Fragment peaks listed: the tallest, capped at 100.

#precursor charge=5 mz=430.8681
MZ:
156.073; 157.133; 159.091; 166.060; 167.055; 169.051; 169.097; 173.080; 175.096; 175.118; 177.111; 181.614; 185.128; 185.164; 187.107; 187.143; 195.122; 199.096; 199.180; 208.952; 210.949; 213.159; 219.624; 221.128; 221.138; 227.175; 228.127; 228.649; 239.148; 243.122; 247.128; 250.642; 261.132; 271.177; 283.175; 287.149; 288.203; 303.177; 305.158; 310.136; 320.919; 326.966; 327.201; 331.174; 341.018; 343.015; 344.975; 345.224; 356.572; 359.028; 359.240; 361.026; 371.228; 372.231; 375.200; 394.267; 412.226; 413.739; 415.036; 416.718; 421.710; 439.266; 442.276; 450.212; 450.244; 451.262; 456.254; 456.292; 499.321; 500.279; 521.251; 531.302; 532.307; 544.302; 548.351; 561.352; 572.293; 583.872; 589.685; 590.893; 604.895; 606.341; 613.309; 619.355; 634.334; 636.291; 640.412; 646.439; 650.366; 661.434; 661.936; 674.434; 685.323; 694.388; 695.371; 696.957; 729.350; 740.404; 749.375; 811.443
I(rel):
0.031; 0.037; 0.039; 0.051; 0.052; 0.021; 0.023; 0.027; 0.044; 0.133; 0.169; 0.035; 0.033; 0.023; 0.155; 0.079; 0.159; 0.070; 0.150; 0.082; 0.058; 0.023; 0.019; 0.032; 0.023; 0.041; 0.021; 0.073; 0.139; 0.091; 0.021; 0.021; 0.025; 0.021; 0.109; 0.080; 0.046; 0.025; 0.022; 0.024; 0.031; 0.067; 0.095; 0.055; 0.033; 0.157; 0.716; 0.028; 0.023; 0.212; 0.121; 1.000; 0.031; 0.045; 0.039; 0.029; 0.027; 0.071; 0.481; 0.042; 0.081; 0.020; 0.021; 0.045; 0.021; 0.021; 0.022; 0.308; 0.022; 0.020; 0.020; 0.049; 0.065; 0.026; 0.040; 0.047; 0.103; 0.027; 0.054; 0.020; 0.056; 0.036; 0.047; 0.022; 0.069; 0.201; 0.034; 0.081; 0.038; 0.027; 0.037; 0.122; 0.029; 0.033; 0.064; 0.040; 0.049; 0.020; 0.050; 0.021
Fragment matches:
175.118  y1
187.143  a2
228.649  y4++
271.177  y2-NH3
288.203  y2
359.240  y3
439.266  y4-NH3
442.276  b8++
456.292  y4
548.351  b10++
604.895  b11++
661.434  b12++
661.936  b12++ isotope
696.957  b13++
740.404  y7-H2O
811.443  y8-H2O
Best candidate: TLRQGKAKLVLIASNTPALR
Est. probability: 90%
Modified residues: none
Elemental formula: C95H172N30O26
Calculated mass: 2149.3059 Da
Error: -0.8 ppm
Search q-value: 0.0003
Order taken from the database: T1-K8, L9-V10, S14-T16

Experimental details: The analysed material came from Drosophila melanogaster. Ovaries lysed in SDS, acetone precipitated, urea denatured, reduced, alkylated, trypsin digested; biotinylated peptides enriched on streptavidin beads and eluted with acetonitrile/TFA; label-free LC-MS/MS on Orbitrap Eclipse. Sample conditions: material: ovary; extract: streptavidin-enriched biotinylated peptides. The digestion used trypsin. Fragmentation: HCD; instrument: Orbitrap Eclipse.